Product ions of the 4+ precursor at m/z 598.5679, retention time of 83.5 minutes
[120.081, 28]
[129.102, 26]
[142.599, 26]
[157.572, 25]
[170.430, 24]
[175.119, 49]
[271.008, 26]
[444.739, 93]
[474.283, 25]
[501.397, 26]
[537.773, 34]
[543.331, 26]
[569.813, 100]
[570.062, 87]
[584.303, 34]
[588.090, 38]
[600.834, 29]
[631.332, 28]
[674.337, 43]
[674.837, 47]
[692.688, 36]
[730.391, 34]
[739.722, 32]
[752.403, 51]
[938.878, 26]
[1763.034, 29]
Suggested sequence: DRLRLYNLSSVGEEREWLR
Confidence in the match: 90%
Other contenders: nothing close
Molecular formula: C104H167N33O32
Calculated mass: 2390.2455 Da
Precursor mass error: -1.3 ppm
Explained intensity: 58%
Cleavages seen: 6 of 18
Order not fixed by the main ion series: R2-L8, S9-V11, G12-E13, E14-E16, W17-L18
Labelled peaks: 175.119 (y1), 474.283 (y3), 444.739 (y6 2+), 537.773 (y8 2+), 674.337 (y11 2+), 569.813 (y18 4+), 752.403 (b13 2+), 739.722 (b18 3+), 600.834 (b10-H2O 2+), 570.062 (y18 4+ isotope), 674.837 (y11 2+ isotope)

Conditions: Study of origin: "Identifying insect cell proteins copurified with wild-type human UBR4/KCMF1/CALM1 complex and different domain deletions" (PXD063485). The sample was sourced from Trichoplusia ni. Digest: Asp-N. Fragmentation by HCD; spectra measured on Orbitrap Exploris 480.